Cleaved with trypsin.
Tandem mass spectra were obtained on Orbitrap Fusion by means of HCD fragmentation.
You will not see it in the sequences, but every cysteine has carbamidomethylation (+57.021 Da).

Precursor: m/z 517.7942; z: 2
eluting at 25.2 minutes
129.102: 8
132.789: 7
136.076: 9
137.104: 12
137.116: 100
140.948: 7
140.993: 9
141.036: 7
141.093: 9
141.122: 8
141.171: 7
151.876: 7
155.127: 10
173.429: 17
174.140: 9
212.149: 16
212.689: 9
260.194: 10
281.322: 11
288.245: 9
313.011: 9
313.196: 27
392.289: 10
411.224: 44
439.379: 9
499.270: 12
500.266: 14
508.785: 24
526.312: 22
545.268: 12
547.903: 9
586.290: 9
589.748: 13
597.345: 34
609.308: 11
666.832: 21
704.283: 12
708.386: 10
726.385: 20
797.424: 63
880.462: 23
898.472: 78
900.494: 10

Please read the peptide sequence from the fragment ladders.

In neutral form, the 2+ precursor at m/z 517.7942 has a mass of 1033.574 Da.

y series, C-terminal residue first, counted from water plus a proton (19.018):
y1 155.127: +136.109 = K(+8.01)
y2 212.149: +57.022 = G
y3 313.196: +101.047 = T
y ion 526.312: +213.116 = perhaps G + R, or N + V (order unknown)
y ion 597.345: +71.033 = A
y ion 726.385: +129.040 = E
y ion 797.424: +71.039 = A
y ion 898.472: +101.048 = T
What is left from the last y ion to MH+: 136.11 = K(+8.01)

These steps get as far as K[+8.0142]TAEA{213.116}TGK[+8.0142], leaving the gaps open.

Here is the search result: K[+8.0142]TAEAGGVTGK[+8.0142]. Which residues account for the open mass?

213.116: GGV, 213.111 by calculation
Peptide mass: 1033.574 Da (calculated).

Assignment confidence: 99%
Matched peaks:
- y1+, 155.127
- y2+, 212.149
- y3+, 313.196
- y6+, 526.312
- y7+, 597.345
- y8+, 726.385
- y9+, 797.424
- y10+, 898.472
- b10+, 880.462
- y1-H2O+, 137.116
- p-H2O++, 508.785